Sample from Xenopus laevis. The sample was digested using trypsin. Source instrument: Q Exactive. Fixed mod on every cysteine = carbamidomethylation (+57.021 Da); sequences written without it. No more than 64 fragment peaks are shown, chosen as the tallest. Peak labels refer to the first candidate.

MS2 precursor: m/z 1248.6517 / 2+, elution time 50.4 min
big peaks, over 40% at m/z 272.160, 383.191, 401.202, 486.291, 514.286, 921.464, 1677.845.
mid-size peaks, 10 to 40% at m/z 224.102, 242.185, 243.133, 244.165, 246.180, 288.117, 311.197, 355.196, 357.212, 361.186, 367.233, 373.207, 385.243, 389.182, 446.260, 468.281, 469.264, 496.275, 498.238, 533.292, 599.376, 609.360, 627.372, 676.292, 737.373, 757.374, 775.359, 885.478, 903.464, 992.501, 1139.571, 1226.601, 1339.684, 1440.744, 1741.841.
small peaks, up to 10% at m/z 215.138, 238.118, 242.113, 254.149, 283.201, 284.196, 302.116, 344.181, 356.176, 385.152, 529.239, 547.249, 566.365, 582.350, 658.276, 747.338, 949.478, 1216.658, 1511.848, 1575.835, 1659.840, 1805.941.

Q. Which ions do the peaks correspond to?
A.
246.180,y2 +VK
446.260,y4 +AE
533.292,y5 +S
921.464,y9
992.501,y10 +A
1139.571,y11 +F
1226.601,y12 +S
1339.684,y13 +I
1440.744,y14 +T
1741.841,y17 +PGM[Oxidation]
243.133,b2 +IE
344.181,b3 +T
401.202,b4 +G
514.286,b5 +I
627.372,b6 +L
1575.835,b15
357.212,y3-H2O
1677.845,y17-CH4SO
1805.941,y18-CH4SO
383.191,b4-H2O
496.275,b5-H2O
609.360,b6-H2O
1511.848,b15-CH4SO
215.138,a2
373.207,a4
486.291,a5
599.376,a6
1216.658,p-CH4SO^2+
224.102,internal-PSG-H2O
242.113,internal-PSG
242.185,internal-LK
254.149,internal-TGI-H2O
272.160,internal-TGI
284.196,internal-GIL
288.117,internal-ETG
302.116,internal-PGM[Oxidation]
385.243,internal-TGIL
389.182,internal-PSGF
547.249,internal-PSGFSA

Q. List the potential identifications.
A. IETGILKPGM[Oxidation]TISFAPSGFSAEVK
Estimated probability: 95%
Other candidates: none

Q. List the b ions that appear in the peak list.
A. b2, b3, b4, b5, b6 and b15.

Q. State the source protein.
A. Elongation factor 1-alpha (P17506), residues 270 to 293 (other genes whose proteins hold it: 1).